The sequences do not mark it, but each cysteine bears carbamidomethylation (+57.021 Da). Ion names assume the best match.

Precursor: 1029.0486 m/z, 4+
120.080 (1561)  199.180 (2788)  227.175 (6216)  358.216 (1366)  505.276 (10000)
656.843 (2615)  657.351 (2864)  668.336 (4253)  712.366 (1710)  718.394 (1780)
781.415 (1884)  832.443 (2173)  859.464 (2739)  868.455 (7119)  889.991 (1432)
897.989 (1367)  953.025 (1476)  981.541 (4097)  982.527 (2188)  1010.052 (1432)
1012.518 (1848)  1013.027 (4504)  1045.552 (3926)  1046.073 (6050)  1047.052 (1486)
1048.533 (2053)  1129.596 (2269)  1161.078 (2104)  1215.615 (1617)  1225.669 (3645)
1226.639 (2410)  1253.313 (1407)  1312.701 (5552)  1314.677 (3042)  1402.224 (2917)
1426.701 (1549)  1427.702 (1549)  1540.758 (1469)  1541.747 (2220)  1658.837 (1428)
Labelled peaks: y4 (505.276), y5 +Y (668.336), y6 +L (781.415), y7 +S (868.455), y8 +I (981.541), y10 +SF (1215.615), y11 +P (1312.701), y11++ (656.843), y12 +N (1426.701), y13 +N (1540.758), y18++ (1012.518), b2 +LI (227.175), b3 +M (358.216), b7 (859.464), b11 (1225.669), b13++ +PL (718.394), b15++ +LD (832.443), b17++ +LQ (953.025), b18++ +N (1010.052), b19++ +A (1045.552), a2 (199.180), imm F (120.080), y12 iso1 (1427.702)
Leading candidate: LIMPEKFPAPTPLLDLQNAPVSSLNNPSFISLYPNFK
Assignment confidence: 0.90
PTMs: none; Molecular formula: C193H298N44O53S; Calculated monoisotopic mass: 4112.1697 Da; Error: -1.1 ppm; Explained intensity: 64%; Backbone bonds with an ion: 18 of 36; Protein match: Pre-mRNA-splicing factor brr2 (brr2, Q9UT24); Protein positions: 1327-1363; Taxon: Schizosaccharomyces pombe; Order taken from the database: P4-F7, P8-T11, P12-L13, L14-D15, L16-Q17, P20-L24, S28-F29, P34-K37

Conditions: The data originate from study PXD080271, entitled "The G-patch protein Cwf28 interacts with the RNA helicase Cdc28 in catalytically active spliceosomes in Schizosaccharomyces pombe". The sample comes from Schizosaccharomyces pombe. Experimental condition: strain: h- cwf28-TAP::KanMX4; genotype: Cwf28 C-terminally TAP-tagged; material: tandem affinity purification eluate from cells; treatment: bait: Cwf28-TAP; medium: YE + 5S, 32 °C; extract: tandem affinity purification, tryptic digest. Enzyme used for proteolysis: trypsin. The measurements used LTQ Orbitrap Elite as the mass spectrometer and HCD for fragmentation.